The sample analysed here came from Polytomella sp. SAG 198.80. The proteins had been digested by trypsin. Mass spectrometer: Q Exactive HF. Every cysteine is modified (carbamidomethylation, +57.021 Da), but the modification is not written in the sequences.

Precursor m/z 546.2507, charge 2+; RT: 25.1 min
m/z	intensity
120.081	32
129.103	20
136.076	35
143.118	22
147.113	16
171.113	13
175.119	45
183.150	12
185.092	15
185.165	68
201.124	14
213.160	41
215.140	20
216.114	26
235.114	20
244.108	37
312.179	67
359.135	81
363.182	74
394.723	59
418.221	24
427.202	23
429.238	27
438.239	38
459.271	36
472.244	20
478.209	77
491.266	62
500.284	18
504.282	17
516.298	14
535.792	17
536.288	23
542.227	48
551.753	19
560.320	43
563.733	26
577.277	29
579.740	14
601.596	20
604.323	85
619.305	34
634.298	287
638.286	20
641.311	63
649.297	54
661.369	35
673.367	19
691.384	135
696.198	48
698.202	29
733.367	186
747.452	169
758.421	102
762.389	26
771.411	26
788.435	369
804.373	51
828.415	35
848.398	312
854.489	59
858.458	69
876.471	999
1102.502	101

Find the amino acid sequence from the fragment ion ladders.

The precursor, m/z 546.2507 with charge state 2+, has neutral mass 1090.487 Da.

Start at 19.018 (water plus a proton) and follow the y series from the C-terminus:
y1 175.119: +156.101 = R
y3 363.182: +188.063 = a gap consistent with G + M, or S + T
y4 478.209: +115.027 = a gap consistent with D
y5 577.277: +99.068 = V
y6 634.298: +57.021 = G
y7 733.367: +99.069 = V
y8 848.398: +115.031 = D
Subtracting the last y ion from MH+: 243.10 = a gap consistent with D + Q, or E + N, or G + W

Starting from a proton (1.007), the b series reads from the N-terminus:
b2 244.108: +243.101 = a gap consistent with D + Q, or E + N, or G + W
b3 359.135: +115.027 = D

What the steps support is [243.101 Da]DVGV[115.027 Da][188.063 Da]R; they leave the rest open.

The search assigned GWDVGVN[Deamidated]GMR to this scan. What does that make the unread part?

243.101 Da is GW, whose residues add up to 243.101.
115.027 Da is N[Deamidated], whose residues add up to 115.027.
188.063 Da is GM, whose residues add up to 188.062.
Calculated mass 1090.487 Da; observed 1090.487 Da.

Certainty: high, 99%
Ions assigned: y1 (175.119); y3 (363.182); y4 (478.209); y5 (577.277); y6 (634.298); y7 (733.367); y8 (848.398); b2 (244.108); b3 (359.135); a2 (216.114)